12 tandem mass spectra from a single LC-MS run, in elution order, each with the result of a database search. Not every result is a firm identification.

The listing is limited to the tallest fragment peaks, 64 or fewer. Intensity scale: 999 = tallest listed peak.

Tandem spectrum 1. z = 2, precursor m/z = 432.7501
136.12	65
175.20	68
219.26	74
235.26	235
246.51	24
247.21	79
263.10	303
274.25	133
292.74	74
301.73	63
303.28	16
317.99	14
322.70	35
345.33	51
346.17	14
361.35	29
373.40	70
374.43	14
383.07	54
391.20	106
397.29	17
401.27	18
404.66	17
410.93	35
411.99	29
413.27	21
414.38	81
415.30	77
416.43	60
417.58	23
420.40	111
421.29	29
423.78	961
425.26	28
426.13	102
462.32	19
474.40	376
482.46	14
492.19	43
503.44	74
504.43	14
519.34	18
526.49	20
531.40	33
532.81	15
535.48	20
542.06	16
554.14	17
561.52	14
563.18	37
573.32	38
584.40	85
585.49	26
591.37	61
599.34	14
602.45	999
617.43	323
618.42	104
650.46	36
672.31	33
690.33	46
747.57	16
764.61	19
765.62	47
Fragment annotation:
602.45 y5
423.78 precursor-H2O++
474.40 y4
263.10 b2
235.26 a2
274.25 y2
391.20 b3
584.40 y5-H2O
175.20 y1
136.12 Y immonium
301.73 y5++
591.37 b5
765.62 y6
573.32 b5-H2O
Possible identities:
1) VYQTVVR - 90%

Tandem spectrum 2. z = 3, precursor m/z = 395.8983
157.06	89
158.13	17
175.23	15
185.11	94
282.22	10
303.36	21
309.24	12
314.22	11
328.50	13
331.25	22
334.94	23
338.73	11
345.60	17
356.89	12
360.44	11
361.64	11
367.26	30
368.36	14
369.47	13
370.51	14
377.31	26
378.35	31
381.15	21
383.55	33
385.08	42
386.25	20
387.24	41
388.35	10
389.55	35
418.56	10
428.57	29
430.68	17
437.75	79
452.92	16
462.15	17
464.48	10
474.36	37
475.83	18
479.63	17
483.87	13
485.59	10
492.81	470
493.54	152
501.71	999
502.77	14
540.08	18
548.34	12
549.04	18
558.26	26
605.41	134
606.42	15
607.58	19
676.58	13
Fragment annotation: nothing assigned
Possible identities: unknown

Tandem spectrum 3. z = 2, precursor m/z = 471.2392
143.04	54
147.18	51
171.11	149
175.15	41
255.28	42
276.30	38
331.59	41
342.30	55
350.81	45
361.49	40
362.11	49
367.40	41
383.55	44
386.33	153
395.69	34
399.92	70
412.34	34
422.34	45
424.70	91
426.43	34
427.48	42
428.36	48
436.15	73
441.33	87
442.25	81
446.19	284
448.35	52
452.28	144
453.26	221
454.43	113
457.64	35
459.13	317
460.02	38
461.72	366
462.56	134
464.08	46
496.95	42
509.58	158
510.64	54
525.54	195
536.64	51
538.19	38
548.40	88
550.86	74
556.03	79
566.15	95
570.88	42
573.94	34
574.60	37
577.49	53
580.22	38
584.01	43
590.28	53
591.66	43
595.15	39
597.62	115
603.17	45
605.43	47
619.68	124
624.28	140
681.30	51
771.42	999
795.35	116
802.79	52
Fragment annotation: nothing assigned
Possible identities: no reliable match

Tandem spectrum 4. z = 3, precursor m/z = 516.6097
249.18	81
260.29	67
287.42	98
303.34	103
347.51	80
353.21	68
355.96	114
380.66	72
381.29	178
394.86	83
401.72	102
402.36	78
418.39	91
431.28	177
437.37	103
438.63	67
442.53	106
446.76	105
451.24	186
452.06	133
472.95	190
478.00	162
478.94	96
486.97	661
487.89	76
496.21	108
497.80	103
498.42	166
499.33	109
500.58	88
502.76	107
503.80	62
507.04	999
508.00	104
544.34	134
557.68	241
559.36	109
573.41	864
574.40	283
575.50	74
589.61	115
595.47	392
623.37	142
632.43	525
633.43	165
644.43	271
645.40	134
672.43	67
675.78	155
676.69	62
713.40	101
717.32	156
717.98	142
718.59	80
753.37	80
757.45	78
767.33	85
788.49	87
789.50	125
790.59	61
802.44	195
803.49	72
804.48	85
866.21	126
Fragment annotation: nothing assigned
Possible identities: none found

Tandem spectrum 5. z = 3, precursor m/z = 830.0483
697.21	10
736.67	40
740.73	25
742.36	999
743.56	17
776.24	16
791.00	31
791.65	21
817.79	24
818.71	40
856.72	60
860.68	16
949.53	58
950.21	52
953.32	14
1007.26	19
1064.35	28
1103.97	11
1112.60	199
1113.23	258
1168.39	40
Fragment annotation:
742.36 y19+++
1112.60 y19++
856.72 y15++
949.53 y16++
791.00 y14++
1064.35 y18++
740.73 y13++
Possible identities:
1) YTPNDWMTSNQGNYLASDRVR - 90%

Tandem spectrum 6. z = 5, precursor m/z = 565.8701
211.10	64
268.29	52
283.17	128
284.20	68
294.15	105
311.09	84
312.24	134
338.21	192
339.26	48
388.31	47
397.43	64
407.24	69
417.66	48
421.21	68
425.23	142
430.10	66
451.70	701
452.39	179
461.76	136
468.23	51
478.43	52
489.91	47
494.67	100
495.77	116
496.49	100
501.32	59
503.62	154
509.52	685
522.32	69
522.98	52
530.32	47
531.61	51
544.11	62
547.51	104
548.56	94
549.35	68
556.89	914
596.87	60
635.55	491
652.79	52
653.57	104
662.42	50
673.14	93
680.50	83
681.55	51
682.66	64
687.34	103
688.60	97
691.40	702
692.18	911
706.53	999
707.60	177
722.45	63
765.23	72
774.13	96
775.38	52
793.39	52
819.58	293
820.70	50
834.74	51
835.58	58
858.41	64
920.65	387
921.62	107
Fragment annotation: nothing assigned
Possible identities: unassigned

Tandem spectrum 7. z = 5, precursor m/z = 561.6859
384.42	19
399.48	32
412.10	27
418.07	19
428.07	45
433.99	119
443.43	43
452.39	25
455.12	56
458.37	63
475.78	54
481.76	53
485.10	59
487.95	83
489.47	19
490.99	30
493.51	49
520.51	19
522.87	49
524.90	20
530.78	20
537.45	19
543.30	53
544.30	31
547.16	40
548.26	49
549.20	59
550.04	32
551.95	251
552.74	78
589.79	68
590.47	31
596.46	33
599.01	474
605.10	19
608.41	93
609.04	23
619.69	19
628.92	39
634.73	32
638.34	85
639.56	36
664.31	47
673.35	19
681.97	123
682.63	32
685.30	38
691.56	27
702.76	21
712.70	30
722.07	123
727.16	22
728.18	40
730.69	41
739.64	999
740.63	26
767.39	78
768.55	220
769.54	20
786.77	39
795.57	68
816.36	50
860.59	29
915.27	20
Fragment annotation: nothing assigned
Possible identities: not identified

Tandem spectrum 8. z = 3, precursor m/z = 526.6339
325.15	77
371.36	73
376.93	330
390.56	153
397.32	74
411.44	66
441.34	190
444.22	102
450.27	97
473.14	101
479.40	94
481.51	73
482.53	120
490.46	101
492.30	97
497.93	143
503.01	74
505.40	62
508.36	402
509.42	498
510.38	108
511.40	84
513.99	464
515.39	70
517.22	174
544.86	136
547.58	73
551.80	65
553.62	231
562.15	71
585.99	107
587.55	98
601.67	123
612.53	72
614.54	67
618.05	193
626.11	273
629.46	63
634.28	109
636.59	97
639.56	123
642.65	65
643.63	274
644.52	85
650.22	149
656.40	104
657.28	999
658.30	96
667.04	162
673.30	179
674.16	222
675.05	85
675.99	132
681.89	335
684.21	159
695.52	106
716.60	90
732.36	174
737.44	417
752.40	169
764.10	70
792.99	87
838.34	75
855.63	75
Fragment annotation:
544.86 b11++
444.22 b4
490.46 y4
Possible identities:
1) TLKTTNGLTGTNTKK - 45%

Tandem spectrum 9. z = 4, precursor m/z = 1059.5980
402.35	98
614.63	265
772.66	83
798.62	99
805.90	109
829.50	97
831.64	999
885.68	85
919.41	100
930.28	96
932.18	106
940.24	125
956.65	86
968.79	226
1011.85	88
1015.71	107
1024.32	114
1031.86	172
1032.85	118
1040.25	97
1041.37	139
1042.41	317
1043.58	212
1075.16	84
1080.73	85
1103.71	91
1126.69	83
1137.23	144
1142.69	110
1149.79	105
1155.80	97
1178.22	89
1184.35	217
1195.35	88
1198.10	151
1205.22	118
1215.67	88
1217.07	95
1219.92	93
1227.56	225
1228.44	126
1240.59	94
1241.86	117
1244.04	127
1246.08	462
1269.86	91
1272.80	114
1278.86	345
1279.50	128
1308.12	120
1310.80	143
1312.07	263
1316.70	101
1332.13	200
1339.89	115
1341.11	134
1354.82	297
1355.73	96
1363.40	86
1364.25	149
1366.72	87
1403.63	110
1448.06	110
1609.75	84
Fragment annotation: nothing assigned
Possible identities: unidentified

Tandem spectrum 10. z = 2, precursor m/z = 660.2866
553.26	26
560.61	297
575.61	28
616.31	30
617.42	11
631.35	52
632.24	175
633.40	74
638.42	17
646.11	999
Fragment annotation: nothing assigned
Possible identities: no confident match

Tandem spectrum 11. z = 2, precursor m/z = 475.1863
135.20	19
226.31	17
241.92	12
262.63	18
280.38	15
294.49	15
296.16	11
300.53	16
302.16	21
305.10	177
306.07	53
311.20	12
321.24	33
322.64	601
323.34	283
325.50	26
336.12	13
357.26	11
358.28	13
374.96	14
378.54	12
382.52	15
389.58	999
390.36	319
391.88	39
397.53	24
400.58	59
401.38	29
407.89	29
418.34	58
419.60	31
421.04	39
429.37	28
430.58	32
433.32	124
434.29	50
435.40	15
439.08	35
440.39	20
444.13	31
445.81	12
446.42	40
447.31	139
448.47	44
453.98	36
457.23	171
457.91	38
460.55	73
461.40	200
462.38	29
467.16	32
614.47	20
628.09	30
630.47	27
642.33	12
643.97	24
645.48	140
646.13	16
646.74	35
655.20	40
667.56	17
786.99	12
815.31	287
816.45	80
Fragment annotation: nothing assigned
Possible identities: unassigned

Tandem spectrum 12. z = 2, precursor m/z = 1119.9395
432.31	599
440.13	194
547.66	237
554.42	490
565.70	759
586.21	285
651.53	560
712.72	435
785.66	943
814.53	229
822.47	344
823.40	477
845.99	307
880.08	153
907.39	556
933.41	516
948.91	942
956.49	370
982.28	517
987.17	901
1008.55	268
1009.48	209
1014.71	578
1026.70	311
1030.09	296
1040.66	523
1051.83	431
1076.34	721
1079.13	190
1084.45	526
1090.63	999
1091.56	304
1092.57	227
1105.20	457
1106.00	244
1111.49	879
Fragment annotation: nothing assigned
Possible identities: no confident match

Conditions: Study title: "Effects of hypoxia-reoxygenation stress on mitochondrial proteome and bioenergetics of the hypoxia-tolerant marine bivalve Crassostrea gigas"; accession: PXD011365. Taxonomy: Magallana gigas. Sample conditions: material: gill mitochondria. Digestion protease: trypsin. Fragmentation mode: CID. The fragment scans are low resolution (about ±0.5 m/z).